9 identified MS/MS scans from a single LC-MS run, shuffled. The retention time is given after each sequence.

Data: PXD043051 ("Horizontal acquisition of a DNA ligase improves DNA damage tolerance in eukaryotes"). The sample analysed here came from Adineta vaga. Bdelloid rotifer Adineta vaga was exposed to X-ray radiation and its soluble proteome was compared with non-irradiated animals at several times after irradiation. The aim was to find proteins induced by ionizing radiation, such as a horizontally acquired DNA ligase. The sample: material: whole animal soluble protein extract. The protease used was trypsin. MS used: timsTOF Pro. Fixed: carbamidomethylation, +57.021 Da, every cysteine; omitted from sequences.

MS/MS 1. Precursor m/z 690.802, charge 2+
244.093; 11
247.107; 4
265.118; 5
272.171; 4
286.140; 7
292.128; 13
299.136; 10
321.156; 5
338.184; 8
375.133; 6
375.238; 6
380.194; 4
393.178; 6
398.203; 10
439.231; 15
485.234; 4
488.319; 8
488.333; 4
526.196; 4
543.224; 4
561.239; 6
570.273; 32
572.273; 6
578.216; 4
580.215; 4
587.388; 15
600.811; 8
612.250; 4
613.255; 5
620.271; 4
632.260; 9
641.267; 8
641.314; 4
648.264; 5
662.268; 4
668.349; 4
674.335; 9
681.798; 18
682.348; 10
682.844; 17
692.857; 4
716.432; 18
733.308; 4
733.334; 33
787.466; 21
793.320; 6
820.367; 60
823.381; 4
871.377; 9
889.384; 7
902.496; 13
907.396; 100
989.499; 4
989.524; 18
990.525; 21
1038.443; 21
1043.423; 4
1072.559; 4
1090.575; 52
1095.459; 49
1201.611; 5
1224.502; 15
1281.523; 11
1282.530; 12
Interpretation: VGEGMSSYMTYR
Reliability: very strong, 99%
Ion assignments: 244.093 (int GEG), 247.107 (int TY-H2O), 265.118 (int TY), 286.140 (b3), 321.156 (y2-NH3), 338.184 (y2), 375.133 (int GEGM), 439.231 (y3), 543.224 (b6-H2O), 561.239 (b6), 570.273 (y4), 620.271 (a7), 632.260 (y11-H2O 2+), 641.267 (y11 2+), 648.264 (b7), 681.798 (prec-H2O 2+), 733.334 (y5), 793.320 (b8-H2O), 820.367 (y6), 889.384 (y7-H2O), 907.396 (y7), 1038.443 (y8), 1043.423 (b10), 1095.459 (y9), 1224.502 (y10), 1281.523 (y11), 1282.530 (y11 13C)
RT (min): 42.8

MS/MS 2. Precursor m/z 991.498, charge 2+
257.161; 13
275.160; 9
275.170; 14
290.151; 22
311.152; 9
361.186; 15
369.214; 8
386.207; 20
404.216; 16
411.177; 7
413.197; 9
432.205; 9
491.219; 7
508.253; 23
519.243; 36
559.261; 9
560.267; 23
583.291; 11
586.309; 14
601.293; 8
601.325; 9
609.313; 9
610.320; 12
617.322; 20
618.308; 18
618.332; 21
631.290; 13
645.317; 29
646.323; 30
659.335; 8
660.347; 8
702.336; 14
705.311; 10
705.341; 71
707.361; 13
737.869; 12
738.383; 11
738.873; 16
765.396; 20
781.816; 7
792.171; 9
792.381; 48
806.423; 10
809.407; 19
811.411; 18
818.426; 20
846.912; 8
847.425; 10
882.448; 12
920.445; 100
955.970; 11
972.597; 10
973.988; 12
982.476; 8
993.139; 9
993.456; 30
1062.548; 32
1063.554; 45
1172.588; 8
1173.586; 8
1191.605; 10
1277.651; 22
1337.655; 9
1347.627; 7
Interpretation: AFAAFHFQPFISVDEQK
Reliability: very strong, 99%
Ion assignments: 257.161 (y2-H2O), 275.170 (y2), 290.151 (b3), 361.186 (b4), 386.207 (y3-H2O), 404.216 (y3), 432.205 (int FHF), 508.253 (b5), 519.243 (y4), 601.293 (y5-NH3), 617.322 (a6), 618.308 (y5), 645.317 (b6), 660.347 (y11-H2O 2+), 705.341 (y6), 737.869 (y12 2+), 792.381 (b7), 811.411 (y13 2+), 818.426 (y7), 846.912 (y14 2+), 882.448 (y15 2+), 920.445 (b8), 955.970 (y16 2+), 982.476 (prec-H2O 2+), 1062.548 (y9), 1172.588 (y10-H2O), 1173.586 (y10-NH3), 1277.651 (b11), 1337.655 (y11), 1347.627 (b12-NH3)
RT (min): 76.0

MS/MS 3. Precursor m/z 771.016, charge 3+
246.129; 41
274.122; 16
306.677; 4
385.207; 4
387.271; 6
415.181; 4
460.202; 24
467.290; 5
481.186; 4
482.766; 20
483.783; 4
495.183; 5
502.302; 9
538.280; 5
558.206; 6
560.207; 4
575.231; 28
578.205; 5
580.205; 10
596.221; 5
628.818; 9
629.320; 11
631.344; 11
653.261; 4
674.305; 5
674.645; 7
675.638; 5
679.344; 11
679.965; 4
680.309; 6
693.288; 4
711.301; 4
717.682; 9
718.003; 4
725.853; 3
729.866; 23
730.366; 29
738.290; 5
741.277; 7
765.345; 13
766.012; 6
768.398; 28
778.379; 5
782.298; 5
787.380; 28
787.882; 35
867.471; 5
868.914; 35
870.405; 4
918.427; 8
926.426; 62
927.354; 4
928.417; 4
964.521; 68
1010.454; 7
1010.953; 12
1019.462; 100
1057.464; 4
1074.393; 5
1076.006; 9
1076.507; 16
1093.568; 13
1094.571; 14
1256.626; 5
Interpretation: CLWDYDTTYEPVHEDVIR
Reliability: very strong, 99%
Ion assignments: 246.129 (a2), 274.122 (b2), 387.271 (y3), 460.202 (b3), 482.766 (y8 2+), 502.302 (y4), 538.280 (y9-H2O 2+), 575.231 (b4), 580.205 (int WDYD), 628.818 (y10 2+), 629.320 (y10 2+ 13C), 631.344 (y5), 679.344 (y11 2+), 729.866 (y12 2+), 730.366 (y12 2+ 13C), 738.290 (b5), 765.345 (prec-NH3 3+), 768.398 (y6), 778.379 (y13-H2O 2+), 787.380 (y13 2+), 787.882 (y13 2+ 13C), 867.471 (y7), 868.914 (y14 2+), 926.426 (y15 2+), 964.521 (y8), 1010.454 (y16-H2O 2+), 1010.953 (y16-NH3 2+), 1019.462 (y16 2+), 1076.006 (y17 2+), 1076.507 (y17 2+ 13C), 1093.568 (y9), 1094.571 (y9 13C), 1256.626 (y10)
RT (min): 69.4

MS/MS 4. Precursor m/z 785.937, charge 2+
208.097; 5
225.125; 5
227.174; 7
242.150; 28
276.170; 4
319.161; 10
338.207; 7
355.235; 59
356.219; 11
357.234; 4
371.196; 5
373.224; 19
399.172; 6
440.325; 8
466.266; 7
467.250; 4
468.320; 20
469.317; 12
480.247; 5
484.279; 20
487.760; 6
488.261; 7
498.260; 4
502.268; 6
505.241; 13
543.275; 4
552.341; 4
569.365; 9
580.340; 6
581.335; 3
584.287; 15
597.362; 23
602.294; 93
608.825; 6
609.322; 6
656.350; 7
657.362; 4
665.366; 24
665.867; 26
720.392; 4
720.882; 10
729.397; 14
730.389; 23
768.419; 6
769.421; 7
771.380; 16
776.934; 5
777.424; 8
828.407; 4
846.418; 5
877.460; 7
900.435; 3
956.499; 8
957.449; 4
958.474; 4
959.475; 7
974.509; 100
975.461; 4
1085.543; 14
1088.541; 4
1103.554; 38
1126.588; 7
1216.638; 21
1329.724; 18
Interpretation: LQLLEPFKPWDGK
Reliability: very strong, 99%
Ion assignments: 225.125 (b2-NH3), 227.174 (int LL), 242.150 (b2), 276.170 (int FK), 319.161 (y3), 338.207 (b3-NH3), 355.235 (b3), 356.219 (int LLE), 373.224 (int PFK), 440.325 (a4), 468.320 (b4), 484.279 (int QLLE), 487.760 (y8 2+), 488.261 (y8 2+ 13C), 502.268 (int EPFK), 505.241 (y4), 543.275 (y9-H2O 2+), 569.365 (a5), 580.340 (b5-NH3), 584.287 (y5-H2O), 597.362 (b5), 602.294 (y5), 608.825 (y10 2+), 609.322 (y10 2+ 13C), 665.366 (y11 2+), 665.867 (y11 2+ 13C), 720.392 (y12-H2O 2+), 720.882 (y12-NH3 2+), 729.397 (y12 2+), 730.389 (y6), 771.380 (int PFKPWD), 776.934 (prec-H2O 2+), 777.424 (prec-NH3 2+), 877.460 (y7), 956.499 (y8-H2O), 974.509 (y8), 1085.543 (y9-H2O), 1103.554 (y9), 1216.638 (y10), 1329.724 (y11)
RT (min): 71.2

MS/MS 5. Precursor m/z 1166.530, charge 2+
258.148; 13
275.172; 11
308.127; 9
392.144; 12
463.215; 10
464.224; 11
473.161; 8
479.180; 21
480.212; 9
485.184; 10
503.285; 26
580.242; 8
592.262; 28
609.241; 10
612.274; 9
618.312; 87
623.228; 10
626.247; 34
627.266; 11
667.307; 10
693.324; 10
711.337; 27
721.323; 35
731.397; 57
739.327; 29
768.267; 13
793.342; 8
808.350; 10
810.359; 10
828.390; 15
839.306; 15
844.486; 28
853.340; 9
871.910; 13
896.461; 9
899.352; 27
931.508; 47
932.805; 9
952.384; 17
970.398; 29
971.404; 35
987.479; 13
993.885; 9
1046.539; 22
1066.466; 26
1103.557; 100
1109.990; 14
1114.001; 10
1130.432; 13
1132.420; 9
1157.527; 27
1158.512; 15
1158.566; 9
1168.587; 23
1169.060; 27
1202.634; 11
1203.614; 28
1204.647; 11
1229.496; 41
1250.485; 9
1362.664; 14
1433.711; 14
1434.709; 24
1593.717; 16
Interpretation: ISFDEFCACVGDSLIDDIQK
Reliability: very strong, 99%
Ion assignments: 258.148 (y2-NH3), 275.172 (y2), 392.144 (int FDE), 463.215 (b4), 479.180 (int SFDE), 503.285 (y4), 592.262 (b5), 618.312 (y5), 711.337 (a6), 721.323 (b6-H2O), 731.397 (y6), 739.327 (b6), 844.486 (y7), 899.352 (b7), 931.508 (y8), 952.384 (b8-H2O), 970.398 (b8), 971.404 (b8 13C), 1046.539 (y9), 1066.466 (y18 2+), 1103.557 (y10), 1109.990 (y19 2+), 1130.432 (b9), 1157.527 (prec-H2O 2+), 1202.634 (y11), 1229.496 (b10), 1362.664 (y12), 1433.711 (y13), 1593.717 (y14)
RT (min): 90.8

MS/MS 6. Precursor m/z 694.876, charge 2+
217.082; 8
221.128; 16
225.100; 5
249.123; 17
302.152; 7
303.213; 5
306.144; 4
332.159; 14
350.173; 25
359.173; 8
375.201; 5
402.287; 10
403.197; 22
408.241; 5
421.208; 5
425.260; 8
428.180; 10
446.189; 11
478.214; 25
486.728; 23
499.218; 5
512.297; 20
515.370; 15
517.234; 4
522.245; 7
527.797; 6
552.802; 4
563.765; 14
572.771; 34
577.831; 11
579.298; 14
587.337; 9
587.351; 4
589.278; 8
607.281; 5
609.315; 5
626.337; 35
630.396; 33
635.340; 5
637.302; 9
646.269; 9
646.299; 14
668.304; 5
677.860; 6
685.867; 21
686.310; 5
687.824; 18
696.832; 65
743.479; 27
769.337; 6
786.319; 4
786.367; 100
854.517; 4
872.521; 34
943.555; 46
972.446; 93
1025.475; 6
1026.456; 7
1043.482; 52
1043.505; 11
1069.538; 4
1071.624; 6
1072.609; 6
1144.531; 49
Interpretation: TDTQAEIDLVKR
Reliability: very strong, 99%
Ion assignments: 217.082 (b2), 303.213 (y2), 402.287 (y3), 428.180 (b4-H2O), 446.189 (b4), 499.218 (b5-H2O), 515.370 (y4), 517.234 (b5), 527.797 (y9-NH3 2+), 577.831 (y10-H2O 2+), 630.396 (y5), 635.340 (y11-H2O 2+), 646.269 (b6), 685.867 (prec-H2O 2+), 743.479 (y6), 854.517 (y7-H2O), 872.521 (y7), 943.555 (y8), 1071.624 (y9)
RT (min): 32.2

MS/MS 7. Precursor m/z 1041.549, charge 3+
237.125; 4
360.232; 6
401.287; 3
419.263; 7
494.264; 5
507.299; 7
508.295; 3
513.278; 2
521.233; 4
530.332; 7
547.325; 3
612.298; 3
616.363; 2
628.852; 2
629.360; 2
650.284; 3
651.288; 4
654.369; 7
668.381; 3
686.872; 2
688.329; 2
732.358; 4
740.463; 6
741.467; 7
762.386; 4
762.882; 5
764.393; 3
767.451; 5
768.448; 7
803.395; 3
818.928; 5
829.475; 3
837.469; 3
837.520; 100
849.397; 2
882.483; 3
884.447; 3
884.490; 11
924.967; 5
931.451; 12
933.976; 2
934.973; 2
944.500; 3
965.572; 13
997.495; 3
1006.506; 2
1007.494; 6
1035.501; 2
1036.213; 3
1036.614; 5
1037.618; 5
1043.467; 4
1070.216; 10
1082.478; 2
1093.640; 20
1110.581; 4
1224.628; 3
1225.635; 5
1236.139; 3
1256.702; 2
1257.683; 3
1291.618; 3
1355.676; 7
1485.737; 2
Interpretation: VFLFFIDDLNMPALETYGAQPPIELIR
Reliability: very strong, 99%
Ion assignments: 360.232 (b3), 401.287 (y3), 419.263 (y7 2+), 507.299 (b4), 530.332 (y4), 547.325 (y10 2+), 628.852 (y11 2+), 629.360 (y11 2+ 13C), 654.369 (b5), 740.463 (y6), 767.451 (b6), 837.520 (y7), 882.483 (b7), 884.490 (y16 2+), 965.572 (y8), 997.495 (b8), 1036.614 (y9), 1037.618 (y9 13C), 1093.640 (y10), 1110.581 (b9), 1224.628 (b10), 1256.702 (y11), 1355.676 (b11)
RT (min): 101.3

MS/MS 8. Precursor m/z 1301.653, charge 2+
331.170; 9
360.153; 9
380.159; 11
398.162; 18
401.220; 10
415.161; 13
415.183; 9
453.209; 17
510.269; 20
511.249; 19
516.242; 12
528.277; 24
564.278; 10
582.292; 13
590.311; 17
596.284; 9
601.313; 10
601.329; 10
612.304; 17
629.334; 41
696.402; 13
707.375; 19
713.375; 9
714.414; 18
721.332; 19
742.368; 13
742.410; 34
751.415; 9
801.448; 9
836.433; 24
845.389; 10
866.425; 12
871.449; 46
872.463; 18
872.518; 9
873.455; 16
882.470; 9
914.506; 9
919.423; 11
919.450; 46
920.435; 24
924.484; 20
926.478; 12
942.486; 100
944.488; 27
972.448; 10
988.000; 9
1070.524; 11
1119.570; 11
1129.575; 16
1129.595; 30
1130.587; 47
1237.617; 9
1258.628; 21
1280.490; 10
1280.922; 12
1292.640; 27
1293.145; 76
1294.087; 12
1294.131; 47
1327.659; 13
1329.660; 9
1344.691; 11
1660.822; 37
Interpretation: QGQTITLEAPYAAEPLPTMTWQR
Reliability: very strong, 99%
Ion assignments: 398.162 (b4-NH3), 510.269 (b5-H2O), 511.249 (b5-NH3), 528.277 (b5), 590.311 (y4), 601.329 (a6), 612.304 (b6-NH3), 629.334 (b6), 714.414 (a7), 721.332 (y5), 742.410 (b7), 866.425 (y15 2+), 871.449 (b8), 919.450 (y7), 924.484 (b9-H2O), 942.486 (b9), 1129.575 (y9), 1237.617 (y22 2+), 1258.628 (y10), 1292.640 (prec-H2O 2+), 1293.145 (prec-NH3 2+), 1327.659 (b13-NH3), 1329.660 (y11), 1344.691 (b13), 1660.822 (y14)
RT (min): 81.7

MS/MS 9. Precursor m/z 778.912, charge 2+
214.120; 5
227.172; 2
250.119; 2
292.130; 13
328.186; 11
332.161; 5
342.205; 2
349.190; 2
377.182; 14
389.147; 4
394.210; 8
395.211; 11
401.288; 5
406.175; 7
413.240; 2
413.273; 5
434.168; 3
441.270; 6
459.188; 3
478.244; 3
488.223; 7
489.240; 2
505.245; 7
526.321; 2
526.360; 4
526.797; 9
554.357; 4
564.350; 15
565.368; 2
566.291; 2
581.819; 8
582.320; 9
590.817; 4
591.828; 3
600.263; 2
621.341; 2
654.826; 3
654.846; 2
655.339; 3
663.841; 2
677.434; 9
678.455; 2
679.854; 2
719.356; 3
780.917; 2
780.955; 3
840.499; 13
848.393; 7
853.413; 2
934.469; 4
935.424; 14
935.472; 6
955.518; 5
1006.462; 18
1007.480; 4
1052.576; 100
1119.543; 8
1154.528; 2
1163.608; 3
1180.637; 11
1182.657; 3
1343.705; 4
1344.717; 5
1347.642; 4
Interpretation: VNYQPDYIYLLR
Reliability: very strong, 99%
Ion assignments: 214.120 (b2), 292.130 (int YQ), 349.190 (a3), 377.182 (b3), 401.288 (y3), 406.175 (int NYQ), 488.223 (b4-NH3), 505.245 (b4), 526.797 (y8 2+), 564.350 (y4), 581.819 (y9-H2O 2+), 582.320 (y9-H2O 2+ 13C), 590.817 (y9 2+), 663.841 (y10-NH3 2+), 677.434 (y5), 840.499 (y6), 955.518 (y7), 1052.576 (y8), 1163.608 (y9-NH3), 1180.637 (y9), 1343.705 (y10), 1344.717 (y10 13C)
RT (min): 71.6